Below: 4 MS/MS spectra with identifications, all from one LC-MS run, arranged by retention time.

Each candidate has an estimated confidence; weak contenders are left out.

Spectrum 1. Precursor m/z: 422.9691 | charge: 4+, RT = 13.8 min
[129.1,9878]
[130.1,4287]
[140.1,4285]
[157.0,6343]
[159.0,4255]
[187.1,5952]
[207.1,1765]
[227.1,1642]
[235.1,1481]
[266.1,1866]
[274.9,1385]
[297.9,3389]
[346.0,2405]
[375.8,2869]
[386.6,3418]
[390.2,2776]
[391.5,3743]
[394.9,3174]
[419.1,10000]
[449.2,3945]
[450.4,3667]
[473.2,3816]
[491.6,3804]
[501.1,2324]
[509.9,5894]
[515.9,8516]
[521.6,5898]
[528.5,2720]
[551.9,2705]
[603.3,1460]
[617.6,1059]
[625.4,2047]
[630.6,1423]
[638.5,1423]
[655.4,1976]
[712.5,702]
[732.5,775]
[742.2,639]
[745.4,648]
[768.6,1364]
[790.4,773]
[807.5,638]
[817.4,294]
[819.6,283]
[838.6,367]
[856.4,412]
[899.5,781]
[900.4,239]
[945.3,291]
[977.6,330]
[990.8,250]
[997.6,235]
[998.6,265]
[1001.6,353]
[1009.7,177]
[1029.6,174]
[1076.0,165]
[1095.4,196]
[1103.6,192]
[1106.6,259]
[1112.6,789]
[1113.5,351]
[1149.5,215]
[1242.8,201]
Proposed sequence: DVKPHNVMIDHQQK
How sure: 90%
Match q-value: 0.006
Peak assignments: 274.9 -> y2, 655.4 -> y5, 768.6 -> y6, 899.5 -> y7, 998.6 -> y8, 1112.6 -> y9, 625.4 -> y10^2+, 790.4 -> b7, 1149.5 -> b10, 129.1 -> y1-H2O, 187.1 -> a2, 346.0 -> b6^2+ or b9^3+, 900.4 -> y7 isotope, 1113.5 -> y9 isotope

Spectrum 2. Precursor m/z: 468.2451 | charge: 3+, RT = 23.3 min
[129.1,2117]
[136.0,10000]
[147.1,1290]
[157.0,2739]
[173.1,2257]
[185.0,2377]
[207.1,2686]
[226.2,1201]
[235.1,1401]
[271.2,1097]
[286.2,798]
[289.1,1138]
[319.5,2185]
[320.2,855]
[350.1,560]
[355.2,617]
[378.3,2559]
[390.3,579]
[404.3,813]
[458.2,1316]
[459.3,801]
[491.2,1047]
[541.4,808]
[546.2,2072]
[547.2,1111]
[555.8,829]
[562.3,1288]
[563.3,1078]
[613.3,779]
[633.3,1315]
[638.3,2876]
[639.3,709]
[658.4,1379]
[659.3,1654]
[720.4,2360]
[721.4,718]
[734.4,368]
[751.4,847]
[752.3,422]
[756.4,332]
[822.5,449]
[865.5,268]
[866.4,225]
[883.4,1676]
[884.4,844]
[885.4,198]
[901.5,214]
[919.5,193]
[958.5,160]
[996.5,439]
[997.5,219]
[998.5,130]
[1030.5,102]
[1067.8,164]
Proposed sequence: YATALYSAASKEK
How sure: 99%
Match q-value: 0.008
Peak assignments: 147.1 -> y1, 404.3 -> y3, 491.2 -> y4, 562.3 -> y5, 633.3 -> y6, 720.4 -> y7, 883.4 -> y8, 996.5 -> y9, 235.1 -> b2, 129.1 -> y1-H2O, 207.1 -> a2, 555.8 -> b11-NH3^2+ or b11-H2O^2+, 136.0 -> imm. Y, 721.4 -> y7 isotope, 884.4 -> y8 isotope, 997.5 -> y9 isotope

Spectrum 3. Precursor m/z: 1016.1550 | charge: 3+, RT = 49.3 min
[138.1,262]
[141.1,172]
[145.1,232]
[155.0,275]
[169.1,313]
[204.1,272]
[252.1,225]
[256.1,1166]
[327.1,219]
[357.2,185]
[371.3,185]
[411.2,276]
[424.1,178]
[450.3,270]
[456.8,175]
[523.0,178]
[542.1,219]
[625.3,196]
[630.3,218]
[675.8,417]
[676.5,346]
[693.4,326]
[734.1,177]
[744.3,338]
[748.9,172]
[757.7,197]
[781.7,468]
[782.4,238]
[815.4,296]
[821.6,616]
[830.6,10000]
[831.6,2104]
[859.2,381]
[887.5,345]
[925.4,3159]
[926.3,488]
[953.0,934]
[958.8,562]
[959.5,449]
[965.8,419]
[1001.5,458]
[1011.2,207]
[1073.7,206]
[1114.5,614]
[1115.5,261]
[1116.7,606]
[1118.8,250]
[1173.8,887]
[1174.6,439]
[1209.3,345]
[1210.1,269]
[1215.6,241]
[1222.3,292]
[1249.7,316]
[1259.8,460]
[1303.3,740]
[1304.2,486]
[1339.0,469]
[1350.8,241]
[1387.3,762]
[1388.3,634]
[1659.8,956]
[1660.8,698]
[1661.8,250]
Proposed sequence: ATTPASTANSDVSAIPPDTPSKEDNEGFVK
How sure: 90%
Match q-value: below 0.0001
Peak assignments: 450.3 -> y4, 693.4 -> y6, 1249.7 -> y11, 1350.8 -> y12, 1659.8 -> y15, 830.6 -> y15^2+, 965.8 -> y18^2+, 1173.8 -> y22^2+, 1209.3 -> y23^2+, 1259.8 -> y24^2+, 1303.3 -> y25^2+, 1387.3 -> y27^2+, 925.4 -> y27^3+, 371.3 -> b4, 630.3 -> b7, 815.4 -> b9, 821.6 -> y15-H2O^2+, 953.0 -> y28-H2O^3+, 155.0 -> b2-H2O, 256.1 -> b3-H2O, 145.1 -> a2, 1660.8 -> y15 isotope

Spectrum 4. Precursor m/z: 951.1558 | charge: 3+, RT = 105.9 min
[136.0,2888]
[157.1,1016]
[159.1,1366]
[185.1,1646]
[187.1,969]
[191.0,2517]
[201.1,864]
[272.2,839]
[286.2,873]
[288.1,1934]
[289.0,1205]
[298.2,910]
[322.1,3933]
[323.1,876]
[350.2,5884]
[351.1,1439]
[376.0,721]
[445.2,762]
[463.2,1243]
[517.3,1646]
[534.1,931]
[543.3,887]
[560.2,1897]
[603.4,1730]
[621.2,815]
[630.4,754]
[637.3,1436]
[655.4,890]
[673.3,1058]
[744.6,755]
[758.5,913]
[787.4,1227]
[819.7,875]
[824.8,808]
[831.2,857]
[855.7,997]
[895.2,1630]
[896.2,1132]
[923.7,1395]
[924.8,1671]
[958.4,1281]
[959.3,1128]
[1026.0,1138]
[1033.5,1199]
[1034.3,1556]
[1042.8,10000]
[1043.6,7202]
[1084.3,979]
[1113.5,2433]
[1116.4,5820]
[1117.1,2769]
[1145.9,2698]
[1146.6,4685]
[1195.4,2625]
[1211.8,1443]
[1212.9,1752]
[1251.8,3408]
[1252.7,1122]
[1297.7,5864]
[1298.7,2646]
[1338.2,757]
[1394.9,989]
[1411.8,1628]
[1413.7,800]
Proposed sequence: YWISAFPAEFDLNPELAEQIKELK
How sure: 90%
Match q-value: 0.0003
Peak assignments: 517.3 -> y4, 630.4 -> y5, 758.5 -> y6, 1297.7 -> y11, 1411.8 -> y12, 1042.8 -> y18^2+, 1116.4 -> y19^2+, 744.6 -> y19^3+, 1195.4 -> y21^2+, 1251.8 -> y22^2+, 350.2 -> b2, 463.2 -> b3, 621.2 -> b5, 445.2 -> b3-H2O, 603.4 -> b5-H2O, 322.1 -> a2, 958.4 -> y8 or y16^2+, 136.0 -> imm. Y, 159.1 -> imm. W, 351.1 -> b2 isotope, 1298.7 -> y11 isotope

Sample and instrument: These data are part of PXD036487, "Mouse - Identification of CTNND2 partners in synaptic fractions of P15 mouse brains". Taxonomy: Mus musculus. The study seeks binding partners of the synaptic protein CTNND2 (delta-catenin) in developing synapses. Synaptic membrane fractions from postnatal day 15 mouse brains were immunoprecipitated with an anti-CTNND2 antibody or control rabbit IgG, and the bound proteins were identified by LC-MS/MS. Sample conditions: strain: Swiss; material: brain synaptic membrane fraction; time: postnatal day 15. Proteins were subjected to digestion with trypsin. Instrument used: Orbitrap Fusion. Fragmentation used: HCD. MS2 resolution: low (0.5 m/z tolerance).